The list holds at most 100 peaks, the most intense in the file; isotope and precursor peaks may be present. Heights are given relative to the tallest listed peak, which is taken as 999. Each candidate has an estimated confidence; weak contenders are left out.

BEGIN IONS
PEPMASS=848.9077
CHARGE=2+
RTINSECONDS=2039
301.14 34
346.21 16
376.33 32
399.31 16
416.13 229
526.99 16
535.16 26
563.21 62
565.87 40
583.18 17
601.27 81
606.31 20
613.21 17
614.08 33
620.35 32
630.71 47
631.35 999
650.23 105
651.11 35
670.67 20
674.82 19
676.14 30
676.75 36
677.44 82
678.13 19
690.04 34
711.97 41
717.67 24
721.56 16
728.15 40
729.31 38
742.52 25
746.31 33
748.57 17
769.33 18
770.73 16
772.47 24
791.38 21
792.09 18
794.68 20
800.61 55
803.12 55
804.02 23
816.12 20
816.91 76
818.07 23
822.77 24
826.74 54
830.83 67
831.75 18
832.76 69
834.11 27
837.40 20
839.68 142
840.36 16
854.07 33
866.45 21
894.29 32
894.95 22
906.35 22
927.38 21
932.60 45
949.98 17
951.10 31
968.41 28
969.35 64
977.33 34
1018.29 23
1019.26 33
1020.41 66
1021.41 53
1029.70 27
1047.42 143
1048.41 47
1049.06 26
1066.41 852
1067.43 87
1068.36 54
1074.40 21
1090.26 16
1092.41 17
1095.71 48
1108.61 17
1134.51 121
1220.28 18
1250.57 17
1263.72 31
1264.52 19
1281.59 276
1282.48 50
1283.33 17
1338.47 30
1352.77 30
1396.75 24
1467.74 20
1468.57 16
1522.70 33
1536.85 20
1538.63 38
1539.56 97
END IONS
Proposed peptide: (tmt)-ADFSPFGN(deam)SQGPSR
Est. probability: 0.99
Formula: C71[13C]4H110N19[15N]O25 | Theoretical neutral mass: 1695.8056 Da | Precursor mass error: -2.8 ppm | Bond coverage: 8 of 13 | Source protein: Rab3 GTPase-activating protein non-catalytic subunit (RAB3GAP2, Q9H2M9) | Species: Homo sapiens | Precursor neutral mass: 1695.801 Da
Interpreted peaks: 631.35 y6; 1066.41 b8; 1281.59 y12 or b10; 416.13 y4 or b2; 1047.42 y10; 839.68 parent-H2O^2; 1134.51 y11; 650.23 b4; 1067.43 b8 isotope; 563.21 b3; 728.15 y7-H2O; 651.11 b4 isotope; 301.14 b1; 746.31 y7; 1522.70 b13; 894.29 b6; 1338.47 b11; 535.16 a3; 866.45 a6

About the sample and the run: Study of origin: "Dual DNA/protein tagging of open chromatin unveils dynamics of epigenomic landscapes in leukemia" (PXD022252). Sample organism: Homo sapiens. The study introduces iDAPT, a combined transposase/peroxidase method that tags DNA and proteins at accessible chromatin, and uses iDAPT-MS to identify proteins bound to open chromatin. It was applied to human leukemia cell lines, including granulocytic differentiation of acute promyelocytic leukemia cells. Conditions are multiplexed by TMT labelling within each run. Recorded for this sample: material: nuclear lysate; extract: streptavidin enrichment of biotin-tagged chromatin proteins. Digestion was done with trypsin. Fragmentation: CID; instrument: LTQ Orbitrap. The fragment scans are low resolution (about ±0.5 m/z).